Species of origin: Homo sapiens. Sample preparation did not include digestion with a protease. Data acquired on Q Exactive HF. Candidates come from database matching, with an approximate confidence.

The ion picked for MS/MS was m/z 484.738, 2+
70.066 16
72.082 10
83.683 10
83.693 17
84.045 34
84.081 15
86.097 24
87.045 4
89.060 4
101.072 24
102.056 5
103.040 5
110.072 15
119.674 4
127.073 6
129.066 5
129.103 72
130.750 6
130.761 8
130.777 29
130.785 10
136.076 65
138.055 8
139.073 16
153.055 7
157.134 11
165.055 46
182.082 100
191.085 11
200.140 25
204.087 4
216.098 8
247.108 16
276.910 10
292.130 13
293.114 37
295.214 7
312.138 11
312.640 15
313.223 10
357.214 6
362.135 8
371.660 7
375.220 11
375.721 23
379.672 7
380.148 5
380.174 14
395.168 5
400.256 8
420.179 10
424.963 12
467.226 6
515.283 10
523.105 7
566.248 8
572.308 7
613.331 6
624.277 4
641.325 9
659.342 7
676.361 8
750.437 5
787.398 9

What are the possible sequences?
AKISDGSQY
Match confidence: high, 99%

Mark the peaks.
182.082: y1
136.076: imm(Y)
293.114: y2-NH3
84.045: imm(Q-NH3)
200.140: b2
101.072: imm(Q)
86.097: imm(L/I)
84.081: imm(K-NH3)
292.130: y2-H2O
313.223: b3
515.283: b5
787.398: b8
641.325: b7-H2O
400.256: b4
659.342: b7
295.214: b3-H2O
572.308: b6
380.148: y3-NH3

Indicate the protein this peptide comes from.
Copine-9 (CPNE9, Q8IYJ1), residues 417 to 425.

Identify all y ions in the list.
y1.

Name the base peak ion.
m/z 182.082 is due to y1, that is, the last residue (Y), charge 1+.

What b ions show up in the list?
b2, b3, b4, b5, b6, b7 and b8.